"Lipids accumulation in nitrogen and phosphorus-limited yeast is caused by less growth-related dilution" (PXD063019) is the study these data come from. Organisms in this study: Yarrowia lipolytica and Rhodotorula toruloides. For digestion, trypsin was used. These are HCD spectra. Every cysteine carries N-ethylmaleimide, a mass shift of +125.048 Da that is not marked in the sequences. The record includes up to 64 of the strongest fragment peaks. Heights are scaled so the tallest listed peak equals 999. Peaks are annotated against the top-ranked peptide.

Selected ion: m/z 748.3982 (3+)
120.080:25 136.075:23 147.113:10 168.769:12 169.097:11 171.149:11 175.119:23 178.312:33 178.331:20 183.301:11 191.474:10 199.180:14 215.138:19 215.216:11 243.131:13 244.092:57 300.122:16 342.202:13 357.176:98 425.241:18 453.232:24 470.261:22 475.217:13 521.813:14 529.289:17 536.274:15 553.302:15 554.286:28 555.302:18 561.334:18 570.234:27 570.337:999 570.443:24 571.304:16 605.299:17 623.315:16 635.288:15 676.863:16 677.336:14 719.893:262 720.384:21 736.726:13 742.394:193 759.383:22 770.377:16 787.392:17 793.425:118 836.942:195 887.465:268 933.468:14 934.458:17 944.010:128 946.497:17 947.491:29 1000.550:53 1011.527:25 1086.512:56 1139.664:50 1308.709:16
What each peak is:
ion	m/z
y1	175.119
y9(2+)	521.813
y10	1139.664
y10(2+)	570.337
y13(2+)	719.893
y14(2+)	793.425
y15(2+)	836.942
y16(2+)	887.465
y17(2+)	944.010
y18(2+)	1000.550
b2	244.092
b3	357.176
b4	470.261
b5	571.304
y10-18(2+)	561.334
b4-17	453.232
b5-18	553.302
b5-17	554.286
b7-18	787.392
b10-18	1086.512
prec-18(3+)	742.394
internal LT	215.138
internal DLL	342.202
immonium F	120.080
Best match: QDLLTSFPSDPPSAFVPLRR
Confidence: fairly confident, 90%
Alternatives: -
Modified residues: none | Elemental formula: C102H159N27O30 | Monoisotopic mass: 2242.1746 Da | Precursor error: -0.8 ppm | Bonds covered: 9 of 19 | Neutral mass: 2242.173 Da